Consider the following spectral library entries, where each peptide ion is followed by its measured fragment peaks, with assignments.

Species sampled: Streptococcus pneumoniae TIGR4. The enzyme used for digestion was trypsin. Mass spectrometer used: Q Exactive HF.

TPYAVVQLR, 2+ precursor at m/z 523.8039
685.434[1000] <y6>
136.075[995] <imm Y>
233.128[686] <int(PY-CO)>
171.113[656] <a2>
515.336[618] <y4>
614.396[602] <y5>
187.145[592]
86.097[575] <imm L/I>
848.513[452] <y7>
261.124[372] <int(PY)>
199.119[359]
332.160[267] <int(PYA)>
849.503[237]
175.120[234] <y1>
147.114[229]
129.102[209]
235.106[191] <int(YA)>
416.260[173] <y3>
215.139[168]
516.327[167]
473.283[150] <y8^2>
362.167[149] <b3>
74.061[136] <a1>
473.770[130]
207.114[116] <int(YA-CO)>
120.081[114]
84.081[110]
287.130[106]
153.104[106]
896.695[100]
344.168[97]
155.087[91]
81.791[79]
115.496[76]
ID confidence: confident, 99%

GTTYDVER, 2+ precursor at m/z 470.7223
518.258[1000] <y4>
403.230[700] <y3>
175.119[531] <y1>
237.124[470]
74.061[447] <imm T>
136.075[390] <imm Y>
681.320[370] <y5>
131.082[335] <a2>
236.002[298]
84.053[277]
424.197[265]
242.113[248] <b3-H2O>
113.071[221]
86.060[215]
178.053[188]
141.066[188] <b2-H2O>
224.102[172]
304.158[162] <y2>
404.227[159]
159.077[153] <b2>
782.366[148] <y6>
92.017[147]
210.025[146]
380.149[143]
196.109[127]
160.042[114]
287.130[103]
214.117[80]
219.112[79]
129.101[78]
85.011[77]
72.081[76] <imm V>
261.027[76]
269.129[74]
212.020[74]
278.050[73]
229.121[72]
176.017[64]
116.068[60]
445.176[59]
ID confidence: confident, 99%

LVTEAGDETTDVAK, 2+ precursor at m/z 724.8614
185.159[1000]
231.098[396]
1006.472[379] <y10>
213.160[331] <b2>
203.103[321]
935.427[308] <y9>
254.149[280]
183.113[279]
129.071[178]
1236.546[171] <y12>
302.135[156] <int(TEA)>
763.385[117] <y7>
218.150[117] <y2>
140.071[109]
1237.565[101]
317.219[97] <y3>
186.166[91]
147.112[88] <y1>
634.340[87] <y6>
533.300[86] <y5>
296.195[84] <b3-H2O>
1117.515[84] <y11-H2O>
221.321[75]
130.087[71] <y1-NH3>
314.205[67] <b3>
432.255[66]
666.136[65]
551.292[62]
411.924[56]
112.167[55]
111.820[48]
ID confidence: confident, 99%

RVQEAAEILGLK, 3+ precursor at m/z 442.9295
513.276[1000] <b4>
247.906[583]
120.081[570] <b2-NH3^2>
264.927[568]
147.113[513] <y1>
252.899[474]
317.220[443] <y3>
384.236[441] <b3>
129.102[437] <y1-H2O>
672.427[403] <y6>
430.302[393] <y4>
198.148[364]
184.133[361]
584.304[359]
112.113[318]
130.088[313] <y1-NH3>
485.281[307] <a4>
743.445[292]
102.056[286] <imm E>
379.205[284]
655.345[283] <b6>
225.200[282]
256.176[279] <b2>
426.997[269]
175.119[267]
585.339[260]
126.310[245]
208.974[238]
221.083[217]
109.230[185]
ID confidence: confident, 99%